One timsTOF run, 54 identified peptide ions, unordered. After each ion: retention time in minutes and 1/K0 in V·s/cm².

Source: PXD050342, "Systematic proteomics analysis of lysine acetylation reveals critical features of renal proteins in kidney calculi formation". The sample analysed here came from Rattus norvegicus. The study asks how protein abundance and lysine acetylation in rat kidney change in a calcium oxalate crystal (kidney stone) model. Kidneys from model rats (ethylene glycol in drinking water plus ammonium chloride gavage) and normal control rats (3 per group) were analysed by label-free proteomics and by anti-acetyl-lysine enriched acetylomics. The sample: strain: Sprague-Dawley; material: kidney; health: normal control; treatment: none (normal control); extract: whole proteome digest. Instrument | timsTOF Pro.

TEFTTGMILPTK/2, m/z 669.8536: 56.9 min, 1/K0 0.980
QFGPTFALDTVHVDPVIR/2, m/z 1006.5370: 75.8 min, 1/K0 1.242
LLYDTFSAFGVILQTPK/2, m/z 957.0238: 82.5 min, 1/K0 1.217
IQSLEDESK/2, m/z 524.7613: 12.1 min, 1/K0 0.870
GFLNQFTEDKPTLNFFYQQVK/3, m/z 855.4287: 79.0 min, 1/K0 1.019
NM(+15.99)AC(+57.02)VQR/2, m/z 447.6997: 7.4 min, 1/K0 0.797
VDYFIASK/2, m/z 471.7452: 35.7 min, 1/K0 0.821
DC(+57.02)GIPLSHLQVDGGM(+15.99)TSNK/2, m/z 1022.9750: 44.5 min, 1/K0 1.176
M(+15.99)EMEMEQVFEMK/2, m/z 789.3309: 62.2 min, 1/K0 1.060
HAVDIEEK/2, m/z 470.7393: 8.3 min, 1/K0 0.889
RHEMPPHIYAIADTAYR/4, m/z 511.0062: 33.5 min, 1/K0 0.826
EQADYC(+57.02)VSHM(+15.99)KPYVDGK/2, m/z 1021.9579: 14.9 min, 1/K0 1.162
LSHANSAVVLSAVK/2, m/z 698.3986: 28.9 min, 1/K0 1.012
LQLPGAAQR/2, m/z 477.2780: 28.4 min, 1/K0 0.826
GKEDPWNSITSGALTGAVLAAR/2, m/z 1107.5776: 76.0 min, 1/K0 1.251
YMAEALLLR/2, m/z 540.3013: 59.6 min, 1/K0 0.894
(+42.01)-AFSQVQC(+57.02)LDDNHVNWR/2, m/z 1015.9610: 63.3 min, 1/K0 1.208
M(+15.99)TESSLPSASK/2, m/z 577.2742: 10.5 min, 1/K0 0.902
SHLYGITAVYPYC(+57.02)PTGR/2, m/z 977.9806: 52.4 min, 1/K0 1.192
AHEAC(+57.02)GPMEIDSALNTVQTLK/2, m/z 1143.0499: 63.0 min, 1/K0 1.285
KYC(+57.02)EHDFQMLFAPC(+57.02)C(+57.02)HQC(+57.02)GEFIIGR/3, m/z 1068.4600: 64.9 min, 1/K0 1.111
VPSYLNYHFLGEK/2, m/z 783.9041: 55.7 min, 1/K0 1.078
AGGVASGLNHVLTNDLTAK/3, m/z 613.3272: 50.2 min, 1/K0 0.847
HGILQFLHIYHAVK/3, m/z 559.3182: 54.0 min, 1/K0 0.910
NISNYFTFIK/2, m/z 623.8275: 72.3 min, 1/K0 0.934
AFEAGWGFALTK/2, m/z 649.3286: 70.6 min, 1/K0 0.967
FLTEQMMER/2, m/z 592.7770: 40.6 min, 1/K0 0.925
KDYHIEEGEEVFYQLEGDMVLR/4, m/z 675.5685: 78.3 min, 1/K0 0.903
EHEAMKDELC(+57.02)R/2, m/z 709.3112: 9.3 min, 1/K0 0.974
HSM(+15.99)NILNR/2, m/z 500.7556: 9.8 min, 1/K0 0.882
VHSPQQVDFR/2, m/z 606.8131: 15.8 min, 1/K0 0.934
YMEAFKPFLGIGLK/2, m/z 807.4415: 77.4 min, 1/K0 1.150
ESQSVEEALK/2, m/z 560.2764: 18.6 min, 1/K0 0.896
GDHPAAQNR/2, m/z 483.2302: 4.1 min, 1/K0 0.816
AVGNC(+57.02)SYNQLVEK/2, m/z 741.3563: 27.2 min, 1/K0 1.025
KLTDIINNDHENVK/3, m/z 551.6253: 25.6 min, 1/K0 0.869
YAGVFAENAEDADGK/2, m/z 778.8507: 31.7 min, 1/K0 1.038
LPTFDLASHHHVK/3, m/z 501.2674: 26.3 min, 1/K0 0.773
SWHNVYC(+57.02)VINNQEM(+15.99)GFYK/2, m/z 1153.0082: 54.8 min, 1/K0 1.251
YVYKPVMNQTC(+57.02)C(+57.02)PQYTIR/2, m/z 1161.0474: 40.4 min, 1/K0 1.288
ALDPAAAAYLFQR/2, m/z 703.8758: 71.7 min, 1/K0 1.010
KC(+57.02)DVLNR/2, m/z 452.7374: 8.1 min, 1/K0 0.824
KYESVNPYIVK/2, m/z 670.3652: 27.3 min, 1/K0 1.047
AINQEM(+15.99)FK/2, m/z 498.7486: 15.5 min, 1/K0 0.867
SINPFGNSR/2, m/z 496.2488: 29.3 min, 1/K0 0.818
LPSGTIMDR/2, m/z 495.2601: 27.2 min, 1/K0 0.859
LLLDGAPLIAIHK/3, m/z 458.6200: 69.3 min, 1/K0 0.838
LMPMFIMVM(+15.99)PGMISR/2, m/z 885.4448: 82.1 min, 1/K0 1.137
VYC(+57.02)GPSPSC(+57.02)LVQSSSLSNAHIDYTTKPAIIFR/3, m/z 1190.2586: 70.4 min, 1/K0 1.193
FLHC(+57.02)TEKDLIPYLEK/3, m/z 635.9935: 52.5 min, 1/K0 0.916
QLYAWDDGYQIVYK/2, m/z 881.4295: 66.8 min, 1/K0 1.141
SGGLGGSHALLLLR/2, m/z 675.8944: 56.3 min, 1/K0 1.014
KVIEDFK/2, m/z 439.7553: 13.6 min, 1/K0 0.830
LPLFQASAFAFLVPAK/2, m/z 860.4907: 83.6 min, 1/K0 1.159